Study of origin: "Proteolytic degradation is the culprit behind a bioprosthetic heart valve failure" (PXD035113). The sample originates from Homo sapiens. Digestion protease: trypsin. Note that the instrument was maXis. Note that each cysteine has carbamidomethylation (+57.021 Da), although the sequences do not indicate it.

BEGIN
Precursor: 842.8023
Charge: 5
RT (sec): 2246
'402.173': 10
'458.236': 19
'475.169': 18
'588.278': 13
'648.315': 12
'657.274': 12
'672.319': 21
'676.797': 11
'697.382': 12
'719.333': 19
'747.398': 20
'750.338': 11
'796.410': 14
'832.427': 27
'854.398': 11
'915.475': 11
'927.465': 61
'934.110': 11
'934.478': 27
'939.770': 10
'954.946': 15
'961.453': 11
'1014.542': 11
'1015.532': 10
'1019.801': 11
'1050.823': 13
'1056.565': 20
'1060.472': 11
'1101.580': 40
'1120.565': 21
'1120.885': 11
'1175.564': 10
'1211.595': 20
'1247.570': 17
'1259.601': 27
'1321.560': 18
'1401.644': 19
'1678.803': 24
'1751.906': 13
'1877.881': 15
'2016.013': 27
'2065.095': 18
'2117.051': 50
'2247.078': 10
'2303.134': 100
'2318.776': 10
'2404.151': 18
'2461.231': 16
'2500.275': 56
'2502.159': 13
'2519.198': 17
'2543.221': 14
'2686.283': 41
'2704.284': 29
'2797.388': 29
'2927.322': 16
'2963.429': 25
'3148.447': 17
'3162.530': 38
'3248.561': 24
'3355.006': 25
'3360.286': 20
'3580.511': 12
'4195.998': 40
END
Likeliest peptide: YFAHSILTVSEEEWNTGETYTCVVAHEALPN[Deamidated]RVTER [70%]
Annotation: b8-H2O 2+ = 458.236; int. SEEE = 475.169; b7 = 832.427; b8-H2O = 915.475; b9-H2O = 1014.542; y9 = 1056.565; b10-H2O = 1101.580; y22 2+ = 1259.601; y15 = 1751.906; y17 = 2016.013; y18 = 2117.051; y20 = 2303.134; y21 = 2404.151; y23-H2O = 2686.283; y23 = 2704.284